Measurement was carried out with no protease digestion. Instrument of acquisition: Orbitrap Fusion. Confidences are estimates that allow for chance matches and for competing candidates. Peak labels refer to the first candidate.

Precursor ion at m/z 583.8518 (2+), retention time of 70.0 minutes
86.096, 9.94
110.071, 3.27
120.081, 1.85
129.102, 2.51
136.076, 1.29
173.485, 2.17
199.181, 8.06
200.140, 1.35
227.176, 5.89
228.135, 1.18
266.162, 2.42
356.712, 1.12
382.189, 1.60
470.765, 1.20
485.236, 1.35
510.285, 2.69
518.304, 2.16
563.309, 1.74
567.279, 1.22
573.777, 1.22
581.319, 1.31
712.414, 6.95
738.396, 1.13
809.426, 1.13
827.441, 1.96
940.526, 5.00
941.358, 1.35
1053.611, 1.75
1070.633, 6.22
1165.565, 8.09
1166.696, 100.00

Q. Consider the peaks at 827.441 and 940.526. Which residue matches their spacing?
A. Observed difference: 113.085. Matching residue: leucine or isoleucine (L/I). Residue mass: 113.084.

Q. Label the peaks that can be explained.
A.
y6	712.41
y6^2	356.71
y7	827.44
y8	940.53
y8^2	470.77
y9	1053.61
b2	227.18
b9^2	518.30
y7-H2O	809.43
a2	199.18
parent	1166.70
internal PFH	382.19
internal PFHK	510.29
internal PFHKA	581.32
imm. L/I	86.10
imm. H	110.07
imm. F	120.08

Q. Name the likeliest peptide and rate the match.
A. ILIDPFHKAI
P(correct): 0.98

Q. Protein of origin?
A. Large ribosomal subunit protein eL15 (RPL15, P61313), residues 133 to 142.

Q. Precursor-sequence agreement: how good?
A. The error is +2.7 ppm relative to the theoretical m/z of 583.8502.

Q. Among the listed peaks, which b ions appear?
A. b2 and b9.

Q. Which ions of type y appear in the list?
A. y6, y7, y8 and y9.